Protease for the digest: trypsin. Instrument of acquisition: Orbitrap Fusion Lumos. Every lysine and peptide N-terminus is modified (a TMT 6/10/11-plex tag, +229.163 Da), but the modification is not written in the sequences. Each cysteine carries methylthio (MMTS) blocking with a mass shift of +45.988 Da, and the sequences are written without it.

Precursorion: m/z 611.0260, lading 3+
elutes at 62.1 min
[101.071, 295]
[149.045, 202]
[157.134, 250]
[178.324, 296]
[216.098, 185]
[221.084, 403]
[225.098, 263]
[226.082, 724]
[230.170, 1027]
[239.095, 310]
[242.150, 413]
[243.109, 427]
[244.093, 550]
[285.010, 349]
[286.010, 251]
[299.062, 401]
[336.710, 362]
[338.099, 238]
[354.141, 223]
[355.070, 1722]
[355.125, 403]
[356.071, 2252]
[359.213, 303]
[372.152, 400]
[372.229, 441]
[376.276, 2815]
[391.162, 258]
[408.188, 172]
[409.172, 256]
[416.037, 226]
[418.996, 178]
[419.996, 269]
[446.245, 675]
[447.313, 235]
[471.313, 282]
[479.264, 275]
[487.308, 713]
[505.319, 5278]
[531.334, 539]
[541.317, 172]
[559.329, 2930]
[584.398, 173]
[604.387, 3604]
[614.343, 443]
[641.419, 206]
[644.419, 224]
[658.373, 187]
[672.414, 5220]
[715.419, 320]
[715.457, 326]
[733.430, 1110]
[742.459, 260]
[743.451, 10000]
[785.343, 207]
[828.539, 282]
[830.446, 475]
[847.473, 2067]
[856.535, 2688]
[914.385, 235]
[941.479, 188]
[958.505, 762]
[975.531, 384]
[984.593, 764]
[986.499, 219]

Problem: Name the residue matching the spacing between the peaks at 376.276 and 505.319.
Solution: The distance between the peaks is 129.043, which fits the residue mass of glutamate (E), 129.043.

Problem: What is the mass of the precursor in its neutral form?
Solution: The m/z less the proton mass (1.00728), all multiplied by 3, is 1830.056 Da.

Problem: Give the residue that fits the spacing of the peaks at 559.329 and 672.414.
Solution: Observed difference: 113.085. Matching residue: leucine or isoleucine (L/I). Residue mass: 113.084.

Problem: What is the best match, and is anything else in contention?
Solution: Q[Deamidated]SILAIQNEVEK - 99%

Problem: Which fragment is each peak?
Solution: 743.451: b5; 505.319: y2; 672.414: b4; 604.387: y3; 559.329: b3; 376.276: y1; 856.535: b6; 847.473: y5; 733.430: y4; 230.170: intact tag; 984.593: b7; 958.505: y6-NH3; 226.082: NE-H2O internal; 487.308: y2-H2O; 446.245: b2; 244.093: NE internal; 531.334: a3; 830.446: y5-NH3; 243.109: QN internal; 242.150: IQ internal; 372.152: QNE internal; 975.531: y6; 715.457: a5; 715.419: y4-H2O; 359.213: b1; 101.071: immonium Q; 828.539: a6; 479.264: y6-H2O++; 644.419: a4; 354.141: QNE-H2O internal; 216.098: NE-CO internal; 541.317: b3-H2O

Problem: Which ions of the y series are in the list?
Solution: y1, y2, y3, y4, y5 and y6.